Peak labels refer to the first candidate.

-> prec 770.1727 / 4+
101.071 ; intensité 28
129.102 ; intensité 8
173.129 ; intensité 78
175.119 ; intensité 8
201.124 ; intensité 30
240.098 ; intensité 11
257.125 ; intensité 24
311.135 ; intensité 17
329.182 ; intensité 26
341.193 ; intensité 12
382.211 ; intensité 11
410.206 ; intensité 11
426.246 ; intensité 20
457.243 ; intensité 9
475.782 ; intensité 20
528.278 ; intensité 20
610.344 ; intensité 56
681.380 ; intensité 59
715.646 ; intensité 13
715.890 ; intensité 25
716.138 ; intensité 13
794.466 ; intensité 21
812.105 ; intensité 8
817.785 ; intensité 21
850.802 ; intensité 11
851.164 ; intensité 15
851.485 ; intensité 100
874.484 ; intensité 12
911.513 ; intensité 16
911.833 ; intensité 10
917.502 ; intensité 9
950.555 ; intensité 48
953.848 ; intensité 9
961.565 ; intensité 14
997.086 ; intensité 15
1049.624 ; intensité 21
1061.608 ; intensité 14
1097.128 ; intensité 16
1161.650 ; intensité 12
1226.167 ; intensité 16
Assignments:
- 101.071: imm. Q
- 173.129: a2
- 175.119: y1
- 201.124: b2
- 257.125: internal-QQ
- 329.182: b3
- 341.193: y6²⁺
- 426.246: y8²⁺
- 457.243: b4
- 475.782: y9²⁺
- 528.278: b5
- 610.344: y5
- 681.380: y6
- 794.466: y7
- 817.785: y24³⁺
- 850.802: y25³⁺
- 851.485: y8
- 874.484: y26³⁺
- 950.555: y9
- 961.565: y19²⁺
- 997.086: y20²⁺
- 1049.624: y10
- 1061.608: y21²⁺
- 1097.128: y22²⁺
- 1161.650: y23²⁺
- 1226.167: y24²⁺
Candidate: SIQQAVEEAEATSGLKISSVVVGIAGQHIR [99%]
Chemical formula: C132H225N39O45
Calculated mass: 3076.6517 Da
Precursor mass error: +3.3 ppm
Explained intensity: 80%
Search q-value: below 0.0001
Protein: Cell division protein FtsA (ftsA, F0RDT6)
Protein's organism: Cellulophaga lytica
Observed mass: 3076.662 Da

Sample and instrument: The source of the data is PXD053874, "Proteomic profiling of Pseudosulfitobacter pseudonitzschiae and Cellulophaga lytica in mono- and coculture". Species listed for the study: Cellulophaga lytica and Pseudosulfitobacter pseudonitzschiae. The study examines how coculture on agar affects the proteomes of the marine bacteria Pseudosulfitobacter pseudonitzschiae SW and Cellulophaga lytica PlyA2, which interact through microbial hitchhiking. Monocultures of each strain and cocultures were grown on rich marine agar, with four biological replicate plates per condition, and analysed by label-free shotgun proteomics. The digesting enzyme was trypsin. The spectra come from Orbitrap Exploris 480, and fragmentation was by HCD.